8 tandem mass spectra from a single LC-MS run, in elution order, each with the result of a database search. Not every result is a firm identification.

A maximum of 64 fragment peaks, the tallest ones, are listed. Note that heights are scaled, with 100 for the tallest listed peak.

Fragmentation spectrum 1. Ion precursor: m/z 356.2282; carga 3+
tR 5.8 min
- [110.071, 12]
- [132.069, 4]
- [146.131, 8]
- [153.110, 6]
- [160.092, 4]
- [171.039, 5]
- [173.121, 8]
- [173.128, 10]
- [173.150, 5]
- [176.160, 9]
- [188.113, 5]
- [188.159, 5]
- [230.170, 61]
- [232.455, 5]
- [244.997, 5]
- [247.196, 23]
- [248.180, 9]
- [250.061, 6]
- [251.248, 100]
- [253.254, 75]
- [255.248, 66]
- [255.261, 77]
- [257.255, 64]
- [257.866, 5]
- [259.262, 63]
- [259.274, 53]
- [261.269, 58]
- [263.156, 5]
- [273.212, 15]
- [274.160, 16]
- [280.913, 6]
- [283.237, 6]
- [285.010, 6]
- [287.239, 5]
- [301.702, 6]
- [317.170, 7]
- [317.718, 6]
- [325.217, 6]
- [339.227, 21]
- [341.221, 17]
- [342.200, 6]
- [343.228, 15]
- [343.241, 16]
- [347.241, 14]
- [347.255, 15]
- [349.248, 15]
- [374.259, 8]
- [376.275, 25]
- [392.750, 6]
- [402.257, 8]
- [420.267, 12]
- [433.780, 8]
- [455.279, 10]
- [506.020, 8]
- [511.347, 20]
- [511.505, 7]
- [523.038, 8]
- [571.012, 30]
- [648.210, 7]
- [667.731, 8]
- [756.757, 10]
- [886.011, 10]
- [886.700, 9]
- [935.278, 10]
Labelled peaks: none
Sequence: unidentified

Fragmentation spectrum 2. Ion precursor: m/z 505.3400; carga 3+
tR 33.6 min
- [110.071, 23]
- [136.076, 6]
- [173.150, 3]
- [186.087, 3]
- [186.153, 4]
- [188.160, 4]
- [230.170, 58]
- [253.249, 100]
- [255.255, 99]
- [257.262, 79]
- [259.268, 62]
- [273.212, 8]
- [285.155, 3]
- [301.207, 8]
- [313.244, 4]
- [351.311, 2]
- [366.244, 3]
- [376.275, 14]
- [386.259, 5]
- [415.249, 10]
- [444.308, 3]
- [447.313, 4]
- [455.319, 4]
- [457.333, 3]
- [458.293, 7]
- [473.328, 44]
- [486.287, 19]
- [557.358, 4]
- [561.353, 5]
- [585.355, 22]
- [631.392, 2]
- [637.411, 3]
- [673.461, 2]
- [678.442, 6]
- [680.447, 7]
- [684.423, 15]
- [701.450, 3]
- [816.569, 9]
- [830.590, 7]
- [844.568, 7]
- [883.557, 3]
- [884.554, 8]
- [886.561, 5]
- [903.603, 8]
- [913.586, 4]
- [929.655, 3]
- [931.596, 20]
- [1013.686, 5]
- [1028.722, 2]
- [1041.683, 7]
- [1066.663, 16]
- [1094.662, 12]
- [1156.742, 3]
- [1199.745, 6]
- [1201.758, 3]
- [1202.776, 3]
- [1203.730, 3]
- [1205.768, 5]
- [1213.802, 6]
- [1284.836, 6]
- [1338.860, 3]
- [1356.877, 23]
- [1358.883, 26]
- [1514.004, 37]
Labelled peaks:
230.170 → intact tag
376.275 → y1
455.319 → y2-H2O
473.328 → y2
557.358 → a3
561.353 → b6-NH3++
585.355 → b3
684.423 → b4
830.590 → y3
929.655 → y4
1013.686 → a5
1041.683 → b5
1514.004 → p
Sequence: [Acetyl]-GQK[TMT6plex]VK[TMT6plex]PK[TMT6plex]
Estimated probability: 60%
Next best: something unlisted - 40%

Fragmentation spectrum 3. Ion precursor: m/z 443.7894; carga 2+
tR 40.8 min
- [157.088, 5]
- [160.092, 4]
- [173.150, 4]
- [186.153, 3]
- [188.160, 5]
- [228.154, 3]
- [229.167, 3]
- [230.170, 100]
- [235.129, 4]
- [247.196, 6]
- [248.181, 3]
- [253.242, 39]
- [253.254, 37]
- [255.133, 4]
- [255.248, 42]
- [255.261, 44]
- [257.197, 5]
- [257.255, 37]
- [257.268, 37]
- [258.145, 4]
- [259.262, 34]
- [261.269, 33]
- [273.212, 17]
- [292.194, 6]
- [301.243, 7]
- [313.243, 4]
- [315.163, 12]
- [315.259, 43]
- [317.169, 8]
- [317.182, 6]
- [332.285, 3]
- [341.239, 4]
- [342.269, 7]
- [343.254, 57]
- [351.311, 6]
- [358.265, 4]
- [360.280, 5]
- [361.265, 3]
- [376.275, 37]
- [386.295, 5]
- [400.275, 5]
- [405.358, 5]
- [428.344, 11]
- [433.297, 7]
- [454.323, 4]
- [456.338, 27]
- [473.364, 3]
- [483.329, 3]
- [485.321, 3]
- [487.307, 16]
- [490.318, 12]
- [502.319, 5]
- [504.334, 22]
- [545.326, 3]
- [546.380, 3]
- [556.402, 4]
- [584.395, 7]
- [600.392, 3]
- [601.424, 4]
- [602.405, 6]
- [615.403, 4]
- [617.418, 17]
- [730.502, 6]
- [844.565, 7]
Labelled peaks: none
Sequence: unidentified

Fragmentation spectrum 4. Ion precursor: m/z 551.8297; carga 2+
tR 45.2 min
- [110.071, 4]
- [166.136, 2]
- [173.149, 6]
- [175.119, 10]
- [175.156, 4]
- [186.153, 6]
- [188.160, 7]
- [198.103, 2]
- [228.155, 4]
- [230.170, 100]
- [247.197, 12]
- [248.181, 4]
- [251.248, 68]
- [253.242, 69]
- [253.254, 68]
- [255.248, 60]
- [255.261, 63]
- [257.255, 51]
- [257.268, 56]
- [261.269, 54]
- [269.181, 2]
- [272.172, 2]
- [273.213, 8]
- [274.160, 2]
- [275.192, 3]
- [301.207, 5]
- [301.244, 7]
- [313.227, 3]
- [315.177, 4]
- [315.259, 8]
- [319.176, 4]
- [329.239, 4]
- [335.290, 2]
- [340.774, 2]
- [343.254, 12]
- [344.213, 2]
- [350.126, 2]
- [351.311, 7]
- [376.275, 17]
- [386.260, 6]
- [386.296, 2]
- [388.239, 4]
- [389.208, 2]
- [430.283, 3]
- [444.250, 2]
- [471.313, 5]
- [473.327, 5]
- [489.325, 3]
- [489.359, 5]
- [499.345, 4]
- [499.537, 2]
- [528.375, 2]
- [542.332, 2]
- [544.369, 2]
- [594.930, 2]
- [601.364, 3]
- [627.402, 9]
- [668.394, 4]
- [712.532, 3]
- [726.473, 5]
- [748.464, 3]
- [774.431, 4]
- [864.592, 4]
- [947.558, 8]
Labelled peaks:
175.119 → y1
230.170 → intact tag
301.244 → a1
329.239 → b1
386.260 → b2
499.345 → b3
627.402 → b4
726.473 → b5
774.431 → y7
Sequence: [TMT6plex]-VGLQVMAR
Estimated probability: 55%
Next best: something unlisted - 45%

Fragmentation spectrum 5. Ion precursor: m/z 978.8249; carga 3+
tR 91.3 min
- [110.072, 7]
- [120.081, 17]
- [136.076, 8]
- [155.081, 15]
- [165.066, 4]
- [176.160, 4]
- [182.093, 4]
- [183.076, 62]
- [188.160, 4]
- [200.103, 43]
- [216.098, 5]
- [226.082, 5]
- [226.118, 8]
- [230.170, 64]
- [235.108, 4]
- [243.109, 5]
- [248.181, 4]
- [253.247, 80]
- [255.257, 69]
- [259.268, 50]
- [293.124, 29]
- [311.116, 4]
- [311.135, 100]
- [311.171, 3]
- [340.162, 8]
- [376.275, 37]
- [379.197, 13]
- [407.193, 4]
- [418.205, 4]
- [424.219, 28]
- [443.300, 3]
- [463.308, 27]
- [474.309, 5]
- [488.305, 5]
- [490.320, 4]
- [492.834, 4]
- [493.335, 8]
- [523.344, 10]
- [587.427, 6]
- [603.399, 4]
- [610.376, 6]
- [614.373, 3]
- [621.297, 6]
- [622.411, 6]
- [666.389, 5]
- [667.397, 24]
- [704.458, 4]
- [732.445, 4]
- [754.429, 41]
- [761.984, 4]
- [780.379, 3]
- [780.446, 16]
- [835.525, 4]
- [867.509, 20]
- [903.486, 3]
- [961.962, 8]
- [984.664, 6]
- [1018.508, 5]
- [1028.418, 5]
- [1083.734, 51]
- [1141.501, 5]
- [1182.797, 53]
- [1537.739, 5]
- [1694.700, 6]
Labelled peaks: none
Sequence: unknown

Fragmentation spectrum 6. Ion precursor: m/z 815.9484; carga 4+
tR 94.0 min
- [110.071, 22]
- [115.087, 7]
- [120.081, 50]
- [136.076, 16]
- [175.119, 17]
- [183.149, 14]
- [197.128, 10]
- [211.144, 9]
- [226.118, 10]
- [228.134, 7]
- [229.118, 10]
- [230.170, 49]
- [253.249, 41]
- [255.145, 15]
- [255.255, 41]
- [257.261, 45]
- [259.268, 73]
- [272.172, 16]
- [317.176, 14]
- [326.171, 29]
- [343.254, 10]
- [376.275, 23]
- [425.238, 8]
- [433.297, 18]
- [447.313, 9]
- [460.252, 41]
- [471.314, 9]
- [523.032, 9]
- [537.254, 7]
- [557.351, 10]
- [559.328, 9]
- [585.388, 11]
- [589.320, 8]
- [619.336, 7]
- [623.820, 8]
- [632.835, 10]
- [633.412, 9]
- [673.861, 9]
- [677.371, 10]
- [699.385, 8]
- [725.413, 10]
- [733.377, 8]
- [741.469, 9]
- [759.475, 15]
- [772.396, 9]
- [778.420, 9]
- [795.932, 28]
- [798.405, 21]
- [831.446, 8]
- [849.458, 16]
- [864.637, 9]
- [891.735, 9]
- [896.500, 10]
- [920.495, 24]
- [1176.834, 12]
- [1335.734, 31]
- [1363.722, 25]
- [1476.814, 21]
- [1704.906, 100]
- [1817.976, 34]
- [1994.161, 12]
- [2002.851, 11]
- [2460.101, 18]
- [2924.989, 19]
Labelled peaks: none
Sequence: none found

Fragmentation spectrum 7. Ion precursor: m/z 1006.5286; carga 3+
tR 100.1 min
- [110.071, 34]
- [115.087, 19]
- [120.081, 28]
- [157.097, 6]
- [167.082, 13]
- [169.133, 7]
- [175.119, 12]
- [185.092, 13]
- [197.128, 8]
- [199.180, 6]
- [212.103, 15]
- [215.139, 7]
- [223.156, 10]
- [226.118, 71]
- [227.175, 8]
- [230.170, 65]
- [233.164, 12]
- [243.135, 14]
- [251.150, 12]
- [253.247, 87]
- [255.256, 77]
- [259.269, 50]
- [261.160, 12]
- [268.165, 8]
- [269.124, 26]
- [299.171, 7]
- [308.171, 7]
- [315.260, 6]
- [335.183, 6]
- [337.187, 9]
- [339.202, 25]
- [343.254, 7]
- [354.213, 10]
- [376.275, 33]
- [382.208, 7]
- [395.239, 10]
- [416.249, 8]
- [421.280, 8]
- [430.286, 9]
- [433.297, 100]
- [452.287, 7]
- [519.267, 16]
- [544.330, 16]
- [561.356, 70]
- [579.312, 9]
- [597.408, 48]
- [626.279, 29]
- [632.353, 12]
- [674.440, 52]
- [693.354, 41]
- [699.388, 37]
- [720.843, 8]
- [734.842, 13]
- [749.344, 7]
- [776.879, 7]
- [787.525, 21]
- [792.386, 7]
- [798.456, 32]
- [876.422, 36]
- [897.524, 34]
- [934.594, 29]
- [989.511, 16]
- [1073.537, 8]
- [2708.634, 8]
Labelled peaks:
120.081 → F immonium
175.119 → y1
230.170 → intact tag
416.249 → b1
579.312 → b2
597.408 → y5
693.354 → b3
1073.537 → b6
Sequence: [TMT6plex]-WYNPPWFNEAIIPSTPYDPLVLR
Estimated probability: 85%
Next best: something unlisted - 15%
PTMs: a TMT 6/10/11-plex tag on the N-terminus
Precursor mass error: -1.7 ppm
Explained intensity: 15%
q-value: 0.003

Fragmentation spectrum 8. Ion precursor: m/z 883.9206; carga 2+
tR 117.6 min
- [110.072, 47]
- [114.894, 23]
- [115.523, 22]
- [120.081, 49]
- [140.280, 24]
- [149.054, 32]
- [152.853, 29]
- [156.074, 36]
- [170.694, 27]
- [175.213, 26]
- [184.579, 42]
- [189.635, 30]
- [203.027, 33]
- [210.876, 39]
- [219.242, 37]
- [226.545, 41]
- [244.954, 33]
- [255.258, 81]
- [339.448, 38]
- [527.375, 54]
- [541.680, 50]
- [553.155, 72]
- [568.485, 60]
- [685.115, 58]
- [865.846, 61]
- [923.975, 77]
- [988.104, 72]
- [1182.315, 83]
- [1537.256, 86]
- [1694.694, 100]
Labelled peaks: none
Sequence: none found

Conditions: The sample was taken from Lathyrus oleraceus subsp. oleraceus. Recorded for this sample: material: seed protein isolate. The proteins had been digested by trypsin. Instrument | Q Exactive.